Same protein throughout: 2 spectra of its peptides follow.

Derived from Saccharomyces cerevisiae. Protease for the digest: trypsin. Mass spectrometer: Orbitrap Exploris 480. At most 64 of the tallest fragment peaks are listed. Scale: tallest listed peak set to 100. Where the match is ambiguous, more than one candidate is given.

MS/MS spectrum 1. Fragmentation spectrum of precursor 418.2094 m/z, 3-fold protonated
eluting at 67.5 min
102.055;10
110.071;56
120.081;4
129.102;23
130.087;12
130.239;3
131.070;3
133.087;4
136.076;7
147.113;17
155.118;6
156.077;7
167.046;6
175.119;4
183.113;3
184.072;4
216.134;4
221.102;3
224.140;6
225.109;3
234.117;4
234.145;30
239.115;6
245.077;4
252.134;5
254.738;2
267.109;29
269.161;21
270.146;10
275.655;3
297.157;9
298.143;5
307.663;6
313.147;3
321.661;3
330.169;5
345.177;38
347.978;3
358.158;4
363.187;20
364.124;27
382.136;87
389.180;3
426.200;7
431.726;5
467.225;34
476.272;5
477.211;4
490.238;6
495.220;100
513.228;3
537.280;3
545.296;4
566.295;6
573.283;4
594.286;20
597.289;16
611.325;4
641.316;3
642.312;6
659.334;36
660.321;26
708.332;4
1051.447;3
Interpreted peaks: 147.113 y1 +K, 234.145 y2 +S, 363.187 y3 +E, 476.272 y4 +I, 545.296 y5 +S[Dehydrated], 659.334 y6 +N, 330.169 y6^2, 267.109 b2 +HE, 382.136 b3 +D, 495.220 b4 +L, 594.286 b5 +V, 708.332 b6 +N, 389.180 b7^2 +S[Dehydrated], 129.102 y1-H2O, 130.087 y1-NH3, 216.134 y2-H2O, 345.177 y3-H2O, 642.312 y6-NH3, 321.661 y6-NH3^2, 364.124 b3-H2O, 477.211 b4-H2O, 239.115 a2, 467.225 a4, 566.295 a5, 155.118 int S[Dehydrated]I-CO, 156.077 int NS[Dehydrated]-CO, 183.113 int S[Dehydrated]I, 184.072 int NS[Dehydrated], 245.077 int ED, 297.157 int NS[Dehydrated]I, 358.158 int EDL, 426.200 int NS[Dehydrated]IE, 102.055 immonium E, 110.071 immonium H
Top candidate: HEDLVNS[Dehydrated]IESK
P(correct): 0.90
Close rivals: none

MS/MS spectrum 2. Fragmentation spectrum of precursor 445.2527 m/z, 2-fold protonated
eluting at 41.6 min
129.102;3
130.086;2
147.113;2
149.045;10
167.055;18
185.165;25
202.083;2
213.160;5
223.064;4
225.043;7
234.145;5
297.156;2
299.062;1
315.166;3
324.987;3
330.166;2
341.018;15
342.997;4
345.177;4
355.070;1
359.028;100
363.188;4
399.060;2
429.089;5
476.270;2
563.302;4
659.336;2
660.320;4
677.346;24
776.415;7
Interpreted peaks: 147.113 y1 +K, 234.145 y2 +S, 363.188 y3 +E, 476.270 y4 +I, 563.302 y5 +S, 677.346 y6 +N, 776.415 y7 +V, 213.160 b2 +LV, 129.102 y1-H2O, 130.086 y1-NH3, 345.177 y3-H2O, 659.336 y6-H2O, 660.320 y6-NH3, 185.165 a2, 297.156 int NSI-H2O, 315.166 int NSI, 330.166 int SIE
Top candidate: LVNSIESK
P(correct): 0.99
Close rivals: none

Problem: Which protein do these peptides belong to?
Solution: Cytochrome b-c1 complex subunit 1, mitochondrial (COR1, P07256).

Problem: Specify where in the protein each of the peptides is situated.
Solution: HEDLVNSIESK (216-226), LVNSIESK (219-226).

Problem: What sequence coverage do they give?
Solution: 11 of 457 amino acid residues (2%).